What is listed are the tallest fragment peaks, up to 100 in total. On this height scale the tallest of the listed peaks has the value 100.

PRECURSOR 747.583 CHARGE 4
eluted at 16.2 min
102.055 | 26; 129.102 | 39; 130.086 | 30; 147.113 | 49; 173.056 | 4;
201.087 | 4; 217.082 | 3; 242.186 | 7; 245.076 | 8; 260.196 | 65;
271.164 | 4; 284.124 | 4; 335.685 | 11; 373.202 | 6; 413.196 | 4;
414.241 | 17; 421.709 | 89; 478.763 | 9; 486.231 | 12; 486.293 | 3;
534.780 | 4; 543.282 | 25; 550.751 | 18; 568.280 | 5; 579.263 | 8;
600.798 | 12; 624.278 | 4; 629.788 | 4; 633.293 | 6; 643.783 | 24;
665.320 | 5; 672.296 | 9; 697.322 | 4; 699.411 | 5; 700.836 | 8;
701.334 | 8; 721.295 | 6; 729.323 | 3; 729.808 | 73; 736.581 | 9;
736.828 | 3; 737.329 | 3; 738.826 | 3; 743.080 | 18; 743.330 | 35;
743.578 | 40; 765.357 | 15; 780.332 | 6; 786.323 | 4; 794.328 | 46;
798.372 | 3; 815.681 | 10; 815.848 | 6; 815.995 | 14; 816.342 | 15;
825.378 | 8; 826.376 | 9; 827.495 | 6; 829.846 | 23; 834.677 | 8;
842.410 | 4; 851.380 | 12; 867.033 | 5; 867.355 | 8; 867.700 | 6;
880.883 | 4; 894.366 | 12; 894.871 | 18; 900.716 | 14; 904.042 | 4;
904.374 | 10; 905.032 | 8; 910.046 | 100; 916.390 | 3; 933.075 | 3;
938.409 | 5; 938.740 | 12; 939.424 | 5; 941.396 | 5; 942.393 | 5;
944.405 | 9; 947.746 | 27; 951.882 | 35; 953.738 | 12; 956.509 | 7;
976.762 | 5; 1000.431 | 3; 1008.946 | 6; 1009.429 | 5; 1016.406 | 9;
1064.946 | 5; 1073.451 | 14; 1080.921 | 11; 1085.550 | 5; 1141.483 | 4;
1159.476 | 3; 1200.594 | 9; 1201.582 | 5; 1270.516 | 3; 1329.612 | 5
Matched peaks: 147.113 [y1], 260.196 [y2], 486.293 [y4], 699.411 [y6], 414.241 [y7²⁺], 956.509 [y8], 478.763 [y8²⁺], 1085.550 [y9], 543.282 [y9²⁺], 1200.594 [y10], 600.798 [y10²⁺], 1329.612 [y11], 665.320 [y11²⁺], 700.836 [y12²⁺], 765.357 [y13²⁺], 851.380 [y15²⁺], 944.405 [y17²⁺], 1008.946 [y18²⁺], 1073.451 [y19²⁺], 1159.476 [y21²⁺], 816.342 [y22³⁺], 271.164 [b4²⁺], 335.685 [b5²⁺], 842.410 [b7], 421.709 [b7²⁺], 486.231 [b8²⁺], 550.751 [b9²⁺], 579.263 [b10²⁺], 643.783 [b11²⁺], 672.296 [b12²⁺], 729.808 [b13²⁺], 794.328 [b14²⁺], 829.846 [b15²⁺], 894.366 [b16²⁺], 951.882 [b17²⁺], 1016.406 [b18²⁺], 1080.921 [b19²⁺], 815.681 [b21³⁺], 834.677 [b22³⁺], 867.033 [b23³⁺], 910.046 [b24³⁺], 947.746 [b25³⁺], 129.102 [y1-H2O], 130.086 [y1-NH3], 242.186 [y2-H2O], 1000.431 [y18-NH3²⁺], 1064.946 [y19-NH3²⁺], 825.378 [b7-NH3], 413.196 [b7-NH3²⁺], 721.295 [b13-NH3²⁺], 743.080 [precursor-H2O⁴⁺], 743.330 [precursor-NH3⁴⁺], 173.056 [int. GD], 201.087 [int. EA], 217.082 [int. DE-CO], 245.076 [int. DE], 284.124 [int. GPE], 102.055 [E immonium], 701.334 [y12²⁺ M+1], 743.578 [precursor-NH3⁴⁺ M+1], 894.871 [b16²⁺ M+1]
Best hit: RVREEGDEEGEGDEAEDEEQRGPELK
Est. probability: 0.99
Theoretical neutral mass: 2986.3024 Da
Backbone bonds with an ion: 21 of 25
Protein match: Transcription elongation factor SPT6 (SUPT6H, Q7KZ85)
Location: 491-516
Organism: Homo sapiens
Observed mass: 2986.303 Da

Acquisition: Sample species: Homo sapiens. Experimental condition: method: Q Exactive, LC-MS/MS. The protease here was trypsin. The spectra were recorded with HCD fragmentation.